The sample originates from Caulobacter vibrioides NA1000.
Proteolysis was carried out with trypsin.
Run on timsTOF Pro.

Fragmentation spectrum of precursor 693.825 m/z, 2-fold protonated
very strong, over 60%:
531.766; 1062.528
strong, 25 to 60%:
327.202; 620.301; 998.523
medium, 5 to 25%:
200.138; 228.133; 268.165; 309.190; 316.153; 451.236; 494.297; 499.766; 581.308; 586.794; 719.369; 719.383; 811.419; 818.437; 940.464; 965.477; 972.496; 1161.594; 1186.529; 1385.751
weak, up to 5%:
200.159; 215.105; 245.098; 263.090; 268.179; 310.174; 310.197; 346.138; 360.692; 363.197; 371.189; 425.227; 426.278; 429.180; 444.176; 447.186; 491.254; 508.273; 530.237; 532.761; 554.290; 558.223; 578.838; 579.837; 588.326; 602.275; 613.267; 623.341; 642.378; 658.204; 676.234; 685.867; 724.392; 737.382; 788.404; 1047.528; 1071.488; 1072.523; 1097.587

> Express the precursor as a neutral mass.
M = (m/z − 1.00728) × 2 = 1385.635 Da.

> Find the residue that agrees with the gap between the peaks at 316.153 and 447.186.
The gap is 131.033, which matches methionine (M), residue mass 131.040.

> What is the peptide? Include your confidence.
TVDMESTEVFTK (99%)

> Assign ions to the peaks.
b3 = 316.153, b4-18 = 429.180, b4 = 447.186, y4 = 494.297, b5-18 = 558.223, y5 = 623.341, y6 = 724.392, y7 = 811.419, y8 = 940.464, y9 = 1071.488, y10 = 1186.529

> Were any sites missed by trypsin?
No missed sites.

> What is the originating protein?
Alpha-S2-casein (CSN1S2, P02663, Bos taurus), residues 153 to 164.

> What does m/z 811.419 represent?
The signal at m/z 811.419 corresponds to y7, namely the last 7 residues (STEVFTK), charge 1+.

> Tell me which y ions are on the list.
y4, y5, y6, y7, y8, y9 and y10.